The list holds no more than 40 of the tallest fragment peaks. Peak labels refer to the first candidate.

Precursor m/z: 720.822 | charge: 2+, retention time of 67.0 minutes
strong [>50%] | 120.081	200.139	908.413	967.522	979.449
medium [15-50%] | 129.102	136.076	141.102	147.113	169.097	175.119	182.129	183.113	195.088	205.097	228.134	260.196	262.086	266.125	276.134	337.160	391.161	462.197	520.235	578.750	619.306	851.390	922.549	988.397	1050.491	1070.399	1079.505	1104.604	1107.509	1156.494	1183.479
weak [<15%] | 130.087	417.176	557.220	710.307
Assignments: {"175.119": "y1 +R", "520.235": "y4 +TED", "619.306": "y5 +V", "851.390": "y7 +MT", "908.413": "y8 +G", "979.449": "y9 +A", "1050.491": "y10 +A", "1107.509": "y11 +G", "391.161": "b4", "462.197": "b5 +A", "276.134": "int FGA", "120.081": "immonium F"}
Match: ADFGAAGMTVTEDR
Match probability: 0.99
Next best: none found
Modified residues: none; Monoisotopic mass: 1439.6351 Da; Explained intensity: 41%; Order taken from the database: A1-F3, M8-T9, T11-D13

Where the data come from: The digest was prepared with trypsin.